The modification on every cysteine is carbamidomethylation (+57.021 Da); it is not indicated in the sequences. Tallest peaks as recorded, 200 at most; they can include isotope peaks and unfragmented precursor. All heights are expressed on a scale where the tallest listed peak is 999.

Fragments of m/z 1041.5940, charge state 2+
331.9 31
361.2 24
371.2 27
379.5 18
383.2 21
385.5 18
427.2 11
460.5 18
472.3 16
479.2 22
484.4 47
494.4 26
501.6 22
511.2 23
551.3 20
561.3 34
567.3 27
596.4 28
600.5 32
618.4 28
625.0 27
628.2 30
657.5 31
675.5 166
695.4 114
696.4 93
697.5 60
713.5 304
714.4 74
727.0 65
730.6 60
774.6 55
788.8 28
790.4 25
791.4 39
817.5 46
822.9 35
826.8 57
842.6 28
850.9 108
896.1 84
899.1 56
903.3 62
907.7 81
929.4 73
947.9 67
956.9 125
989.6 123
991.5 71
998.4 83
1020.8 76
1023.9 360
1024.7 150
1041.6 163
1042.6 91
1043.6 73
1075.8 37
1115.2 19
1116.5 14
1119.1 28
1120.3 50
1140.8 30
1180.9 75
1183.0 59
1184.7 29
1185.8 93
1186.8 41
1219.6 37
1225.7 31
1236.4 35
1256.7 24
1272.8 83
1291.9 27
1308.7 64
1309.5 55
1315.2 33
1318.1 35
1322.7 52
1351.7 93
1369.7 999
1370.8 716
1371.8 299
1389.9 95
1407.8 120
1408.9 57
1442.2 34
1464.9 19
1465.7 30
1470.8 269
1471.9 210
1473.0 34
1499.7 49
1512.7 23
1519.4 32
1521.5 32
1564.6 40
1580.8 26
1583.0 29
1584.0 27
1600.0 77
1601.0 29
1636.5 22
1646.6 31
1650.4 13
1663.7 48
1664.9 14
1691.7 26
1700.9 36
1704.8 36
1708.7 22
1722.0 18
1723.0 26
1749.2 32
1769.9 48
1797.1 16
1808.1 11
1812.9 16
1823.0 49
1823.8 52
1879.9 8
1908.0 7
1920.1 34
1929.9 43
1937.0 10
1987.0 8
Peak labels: none
Putative peptide: unknown

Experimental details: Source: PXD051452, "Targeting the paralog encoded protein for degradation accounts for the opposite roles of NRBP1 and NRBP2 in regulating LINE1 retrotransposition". The sample material stems from Homo sapiens. Experimental condition: strain: MCF-7; material: cells; extract: immunoprecipitate, in-gel trypsin digest. The digesting enzyme was trypsin. Fragment masses are of low resolution, good to about 0.5 m/z.